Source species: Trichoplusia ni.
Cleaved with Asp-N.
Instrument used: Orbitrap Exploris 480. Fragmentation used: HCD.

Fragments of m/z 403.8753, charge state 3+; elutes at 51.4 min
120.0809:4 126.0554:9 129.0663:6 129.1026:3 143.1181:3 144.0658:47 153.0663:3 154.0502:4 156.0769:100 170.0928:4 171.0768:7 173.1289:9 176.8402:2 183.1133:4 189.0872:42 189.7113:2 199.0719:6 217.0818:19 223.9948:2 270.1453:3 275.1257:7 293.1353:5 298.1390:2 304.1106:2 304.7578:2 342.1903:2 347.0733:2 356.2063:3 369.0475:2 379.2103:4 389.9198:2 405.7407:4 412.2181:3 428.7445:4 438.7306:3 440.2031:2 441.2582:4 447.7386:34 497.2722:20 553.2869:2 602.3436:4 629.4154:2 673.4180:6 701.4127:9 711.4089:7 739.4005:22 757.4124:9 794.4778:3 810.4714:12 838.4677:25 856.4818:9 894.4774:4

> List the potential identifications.
1. DTVANRLFHH - 0.99

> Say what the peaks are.
F immonium: 120.0809
y1: 156.0769
a2: 189.0872
b2-H2O: 199.0719
b2: 217.0818
y2-H2O: 275.1257
y2: 293.1353
b3-H2O: 298.1390
ANR internal: 342.1903
y6^2+: 412.2181
y3: 440.2031
VANR internal: 441.2582
y7^2+: 447.7386
y8^2+: 497.2722
y4: 553.2869
y7: 894.4774

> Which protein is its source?
Perilipin-4-like isoform X2 (LOC113502218, A0A7E5WH50), residues 935 to 944.

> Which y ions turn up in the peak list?
y1, y2, y3, y4, y6, y7 and y8.